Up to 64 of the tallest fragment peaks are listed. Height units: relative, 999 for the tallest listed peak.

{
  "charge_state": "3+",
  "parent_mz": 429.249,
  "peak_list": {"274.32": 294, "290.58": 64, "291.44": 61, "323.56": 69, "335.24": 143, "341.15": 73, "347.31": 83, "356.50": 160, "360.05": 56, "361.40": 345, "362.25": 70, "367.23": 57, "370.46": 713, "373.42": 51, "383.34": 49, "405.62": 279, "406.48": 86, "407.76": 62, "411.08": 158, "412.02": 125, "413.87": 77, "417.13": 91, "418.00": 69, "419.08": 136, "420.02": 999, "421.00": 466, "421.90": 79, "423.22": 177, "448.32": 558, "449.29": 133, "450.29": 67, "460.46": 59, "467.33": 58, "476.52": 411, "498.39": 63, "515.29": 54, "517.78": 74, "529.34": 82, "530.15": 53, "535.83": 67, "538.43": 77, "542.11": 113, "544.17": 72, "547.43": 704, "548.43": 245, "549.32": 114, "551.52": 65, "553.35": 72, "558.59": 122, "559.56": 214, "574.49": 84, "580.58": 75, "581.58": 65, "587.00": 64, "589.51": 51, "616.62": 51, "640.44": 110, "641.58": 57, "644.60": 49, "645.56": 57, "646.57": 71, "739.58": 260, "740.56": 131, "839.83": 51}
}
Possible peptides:
  GLRPESVVLMGK (very high)
Molecular formula: C56H100N16O16S | Calculated monoisotopic mass: 1284.7224 Da | Backbone bonds with an ion: 7 of 11 | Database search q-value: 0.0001 | Order not shown by the fragments: G1-L2, R3-E5, G11-K12
Ion assignments: 274.32 y5^2 | 335.24 y3 | 361.40 b7-H2O^2 | 370.46 b7^2 | 420.02 b8^2 | 448.32 y4 | 449.29 y4 13C | 476.52 b9^2 | 529.34 y5-H2O | 542.11 b10^2 | 547.43 y5 | 548.43 y5 13C | 553.35 b5 | 558.59 y10^2 | 640.44 b6 | 641.58 b6 13C | 646.57 y6 | 739.58 b7 | 740.56 b7 13C

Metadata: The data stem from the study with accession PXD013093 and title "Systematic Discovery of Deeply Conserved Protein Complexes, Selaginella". Species: Selaginella moellendorffii. Recorded for this sample: run type: fraction series; material: green tissue; extract: native protein extract, size exclusion chromatography; fraction: SEC fraction 26. Proteins were digested with trypsin. Spectrometer: Orbitrap Fusion Lumos. Fragment m/z values are accurate only to about 0.5.